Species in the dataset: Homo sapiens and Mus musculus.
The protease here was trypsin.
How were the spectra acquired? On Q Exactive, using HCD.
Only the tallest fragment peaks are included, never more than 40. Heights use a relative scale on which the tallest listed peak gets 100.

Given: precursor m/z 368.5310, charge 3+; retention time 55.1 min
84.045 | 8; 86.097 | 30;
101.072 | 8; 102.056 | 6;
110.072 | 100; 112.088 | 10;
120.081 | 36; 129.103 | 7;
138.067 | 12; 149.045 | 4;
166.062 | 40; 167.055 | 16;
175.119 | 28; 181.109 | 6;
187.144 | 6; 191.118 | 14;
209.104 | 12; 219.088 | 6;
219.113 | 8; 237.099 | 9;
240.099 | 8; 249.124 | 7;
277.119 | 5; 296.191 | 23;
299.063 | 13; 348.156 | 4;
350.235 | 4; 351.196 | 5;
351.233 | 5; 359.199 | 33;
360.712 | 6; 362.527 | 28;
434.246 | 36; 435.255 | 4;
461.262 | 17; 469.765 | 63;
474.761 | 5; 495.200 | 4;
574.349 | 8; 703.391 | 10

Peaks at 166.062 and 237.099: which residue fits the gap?
The step is 71.037; alanine (A) has residue mass 71.037 and matches it.

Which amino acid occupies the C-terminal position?
Arginine, R.

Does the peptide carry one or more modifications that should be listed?
Yes, report formylation on the N-terminus.

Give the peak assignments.
175.12  y1
296.19  y4^2
360.71  y5^2
434.25  y6^2
469.77  y7^2
166.06  b1
237.10  b2
461.26  y3-NH3
574.35  y4-NH3
703.39  y5-NH3
219.09  b2-H2O
495.20  b4-H2O
138.07  a1
209.10  a2
362.53  p-H2O^3
191.12  int. AF-CO
219.11  int. AF
249.12  int. FE-CO
277.12  int. FE
348.16  int. AFE
84.05  imm E-H2O
86.10  imm L/I
102.06  imm E
110.07  imm H
112.09  imm R-NH3
120.08  imm F

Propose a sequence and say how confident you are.
  (fo)-HAFEIFRR (90%)

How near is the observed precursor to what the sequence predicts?
Using the theoretical m/z of 368.5297, one obtains an error of +3.6 ppm.

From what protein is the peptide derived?
Cullin-3 (CUL3, Q13618, Homo sapiens), residues 530 to 537; the same sequence is also encoded elsewhere (other genes: 2).

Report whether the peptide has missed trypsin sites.
Count: 1. Location: after R7.

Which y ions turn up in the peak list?
y1, y4, y5, y6 and y7.